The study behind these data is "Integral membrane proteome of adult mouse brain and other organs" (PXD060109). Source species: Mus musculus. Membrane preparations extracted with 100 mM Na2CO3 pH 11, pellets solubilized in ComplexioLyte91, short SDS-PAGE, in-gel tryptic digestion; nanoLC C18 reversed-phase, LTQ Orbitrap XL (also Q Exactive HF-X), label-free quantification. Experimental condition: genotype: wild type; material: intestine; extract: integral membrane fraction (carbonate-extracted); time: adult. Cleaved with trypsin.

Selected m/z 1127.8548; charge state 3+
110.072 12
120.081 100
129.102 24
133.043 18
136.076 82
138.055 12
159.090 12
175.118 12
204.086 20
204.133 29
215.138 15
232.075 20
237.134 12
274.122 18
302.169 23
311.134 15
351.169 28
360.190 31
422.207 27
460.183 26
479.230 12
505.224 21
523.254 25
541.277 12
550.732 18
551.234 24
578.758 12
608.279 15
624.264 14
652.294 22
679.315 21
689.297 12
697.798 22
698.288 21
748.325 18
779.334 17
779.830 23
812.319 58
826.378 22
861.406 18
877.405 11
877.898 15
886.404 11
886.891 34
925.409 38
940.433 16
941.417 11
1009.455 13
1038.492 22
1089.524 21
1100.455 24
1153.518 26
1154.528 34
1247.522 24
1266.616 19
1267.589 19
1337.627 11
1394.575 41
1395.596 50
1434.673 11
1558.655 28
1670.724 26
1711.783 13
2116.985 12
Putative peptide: HVNQEAFNC[+57.0215]FFYITLC[+57.0215]ALDIIC[+57.0215]ETAM[+15.9949]GK, very high, 99%
Elemental formula: C149H225N37O45S4
Calculated monoisotopic mass: 3380.5338 Da
Error: +2.6 ppm
Explained intensity: 76%
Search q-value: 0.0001
Precursor neutral mass: 3380.543 Da
Order taken from the database: H1-V2, N3-Q4, L15-C16, G27-K28
Annotated peaks: 110.072: imm. H, 120.081: imm. F, 129.102: y1-H2O, 133.043: imm. C(cam), 136.076: imm. Y, 204.133: y2, 215.138: internal-IT, 232.075: internal-C[+57.0215]A, 237.134: b2, 274.122: internal-LC[+57.0215], 351.169: y3, 422.207: y4, 460.183: internal-C[+57.0215]ALD, 479.230: b4, 523.254: y5, 550.732: b9 2+, 551.234: b9 2+ M+1, 608.279: b5, 624.264: b10 2+, 652.294: y6, 679.315: b6, 689.297: b11-NH3 2+, 697.798: b11 2+, 748.325: y7-CH4SO, 779.334: b12 2+, 779.830: b12 2+ M+1, 812.319: y7, 826.378: b7, 861.406: y8-CH4SO, 877.405: b14-H2O 2+, 877.898: b14-NH3 2+, 886.404: b14 2+, 925.409: y8, 940.433: b8, 1038.492: y9, 1089.524: y10-CH4SO, 1100.455: b9, 1153.518: y10, 1154.528: y10 M+1, 1247.522: b10, 1266.616: y11, 1337.627: y12, 1394.575: b11, 1670.724: b13, 1711.783: y15, 2116.985: y18-H2O